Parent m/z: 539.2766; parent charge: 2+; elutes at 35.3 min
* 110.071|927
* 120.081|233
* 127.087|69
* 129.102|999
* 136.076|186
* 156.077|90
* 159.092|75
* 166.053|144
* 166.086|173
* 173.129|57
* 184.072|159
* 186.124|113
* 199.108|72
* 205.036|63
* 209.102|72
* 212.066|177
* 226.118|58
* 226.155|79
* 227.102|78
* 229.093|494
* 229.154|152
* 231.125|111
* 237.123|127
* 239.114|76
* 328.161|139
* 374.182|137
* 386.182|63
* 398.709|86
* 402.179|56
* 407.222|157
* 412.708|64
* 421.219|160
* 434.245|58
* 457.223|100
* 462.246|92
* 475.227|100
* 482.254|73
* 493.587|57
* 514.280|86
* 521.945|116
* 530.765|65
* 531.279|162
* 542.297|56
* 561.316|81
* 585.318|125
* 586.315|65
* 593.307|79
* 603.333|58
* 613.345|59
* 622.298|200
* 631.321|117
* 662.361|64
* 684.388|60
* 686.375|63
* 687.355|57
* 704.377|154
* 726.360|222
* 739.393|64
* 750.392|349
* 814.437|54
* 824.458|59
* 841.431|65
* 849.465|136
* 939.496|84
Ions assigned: {"166.086": "y1 +F", "237.123": "y2 +A", "374.182": "y3 +H", "475.227": "y4 +T", "622.298": "y5 +F", "750.392": "y6 +K", "849.465": "y7 +V", "482.254": "y8++ +N", "229.093": "b2 +NN", "328.161": "b3 +V", "704.377": "b6 +KFT", "841.431": "b7 +H", "421.219": "b7++", "457.223": "y4-H2O", "212.066": "b2-NH3", "585.318": "b5-H2O", "412.708": "b7-NH3++", "530.765": "precursor-NH3++", "209.102": "internal-HA", "239.114": "internal-TH", "386.182": "internal-FTH", "514.280": "internal-KFTH", "110.071": "imm H", "120.081": "imm F"}
Matches:
1. NNVKFTHAF, firm, 99%
Modified residues: none
Molecular formula: C50H72N14O13
Monoisotopic mass: 1076.5403 Da
Precursor error: -1.6 ppm
Explained intensity: 49%
Cleavages seen: 8 of 8
From protein: Fructose-2,6-bisphosphatase TIGAR (TIGAR, Q9NQ88)
Residues: 47-55

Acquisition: Species in the dataset: Escherichia coli and Homo sapiens. Sample conditions: strain: A549; material: cells. Was there a digestion step? No, the peptides were measured without protease treatment. MS/MS on Orbitrap Exploris 480, fragmentation by HCD.